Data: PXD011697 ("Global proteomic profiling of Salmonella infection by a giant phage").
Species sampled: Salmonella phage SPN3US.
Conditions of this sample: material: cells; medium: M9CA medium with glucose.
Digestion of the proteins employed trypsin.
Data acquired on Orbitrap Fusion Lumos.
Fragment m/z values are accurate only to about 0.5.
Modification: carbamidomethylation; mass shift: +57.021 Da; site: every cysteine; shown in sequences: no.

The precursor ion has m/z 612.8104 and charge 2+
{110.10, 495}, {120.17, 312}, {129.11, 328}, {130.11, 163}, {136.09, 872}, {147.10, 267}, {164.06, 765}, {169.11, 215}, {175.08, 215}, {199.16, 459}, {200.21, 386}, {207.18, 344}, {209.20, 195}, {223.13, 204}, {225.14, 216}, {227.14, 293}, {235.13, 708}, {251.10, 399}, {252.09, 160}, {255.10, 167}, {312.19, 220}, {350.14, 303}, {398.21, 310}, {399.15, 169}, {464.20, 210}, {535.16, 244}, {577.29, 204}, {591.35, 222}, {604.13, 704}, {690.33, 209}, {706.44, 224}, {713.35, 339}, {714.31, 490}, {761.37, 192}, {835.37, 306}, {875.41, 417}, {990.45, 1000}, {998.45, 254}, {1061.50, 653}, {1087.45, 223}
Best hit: (+26.02)-HADNALTFGPR
Estimated probability: 0.75
Measured neutral mass: 1223.606 Da
Identified fragments: 175.08 = y1 | 577.29 = y5 | 690.33 = y6 | 761.37 = y7 | 875.41 = y8 | 990.45 = y9 | 1061.50 = y10 | 164.06 = b1 | 235.13 = b2 | 350.14 = b3 | 464.20 = b4 | 535.16 = b5 | 255.10 = y2-NH3 | 312.19 = y3-NH3 | 136.09 = a1 | 207.18 = a2 | 604.13 = p-H2O^2 | 110.10 = imm(H) | 120.17 = imm(F)